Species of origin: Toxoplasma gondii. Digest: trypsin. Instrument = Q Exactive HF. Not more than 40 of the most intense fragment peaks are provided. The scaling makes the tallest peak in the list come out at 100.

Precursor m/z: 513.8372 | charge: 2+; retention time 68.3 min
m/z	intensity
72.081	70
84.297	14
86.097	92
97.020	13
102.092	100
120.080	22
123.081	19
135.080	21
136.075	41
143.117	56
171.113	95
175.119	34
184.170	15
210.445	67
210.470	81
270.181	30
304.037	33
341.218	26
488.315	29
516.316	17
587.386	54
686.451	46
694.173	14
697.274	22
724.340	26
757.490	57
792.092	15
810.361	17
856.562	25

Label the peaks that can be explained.
72.081 -> immonium V, 86.097 -> immonium L/I, 143.117 -> a(2), 171.113 -> b(2), 175.119 -> y(1), 270.181 -> b(3), 341.218 -> b(4), 488.315 -> y(4), 587.386 -> y(5), 686.451 -> y(6), 757.490 -> y(7), 856.562 -> y(8)

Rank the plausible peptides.
AVVAVVSLLR
Est. probability: 99%

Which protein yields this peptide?
Dense granule protein 5 (GRA5, Q07828), residues 82 to 91.

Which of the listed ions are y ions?
y1, y4, y5, y6, y7 and y8.